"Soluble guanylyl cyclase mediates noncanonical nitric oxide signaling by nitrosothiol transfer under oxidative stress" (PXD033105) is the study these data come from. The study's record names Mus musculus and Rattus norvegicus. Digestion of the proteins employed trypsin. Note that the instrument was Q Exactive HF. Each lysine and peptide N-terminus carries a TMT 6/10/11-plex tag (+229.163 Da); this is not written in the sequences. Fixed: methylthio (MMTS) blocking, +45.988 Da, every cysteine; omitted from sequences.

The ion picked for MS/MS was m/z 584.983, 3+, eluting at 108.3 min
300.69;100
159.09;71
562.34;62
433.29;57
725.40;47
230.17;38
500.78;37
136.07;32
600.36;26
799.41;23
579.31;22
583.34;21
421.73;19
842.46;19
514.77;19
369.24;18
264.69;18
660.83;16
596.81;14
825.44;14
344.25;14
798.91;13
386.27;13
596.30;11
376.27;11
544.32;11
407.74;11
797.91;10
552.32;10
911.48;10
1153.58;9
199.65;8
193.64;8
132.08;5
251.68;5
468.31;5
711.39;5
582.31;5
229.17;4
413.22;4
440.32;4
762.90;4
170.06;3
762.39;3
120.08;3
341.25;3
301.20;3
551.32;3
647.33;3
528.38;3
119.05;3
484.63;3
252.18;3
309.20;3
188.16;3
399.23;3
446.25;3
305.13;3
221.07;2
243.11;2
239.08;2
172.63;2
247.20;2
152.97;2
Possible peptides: {"RVDQNWYEGK": "near certain"}
Bond coverage: 7 of 9
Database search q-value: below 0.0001
Precursor neutral mass: 1751.927 Da
Labelled peaks:
136.07	Y immonium
159.09	W immonium
193.64	b1++
230.17	cleaved tag
243.11	int. QN
300.69	b3++
376.27	y1
386.27	b1
413.22	b5-NH3++
421.73	b5++
433.29	y2
468.31	b2-NH3
514.77	b6++
544.32	y3-H2O
562.34	y3
579.31	precursor-NH3+++
583.34	b3-NH3
596.30	b7++
596.81	b7++ M+1
600.36	b3
660.83	b8++
711.39	b4-NH3
725.40	y4
825.44	b5-NH3
842.46	b5
911.48	y5
1153.58	y7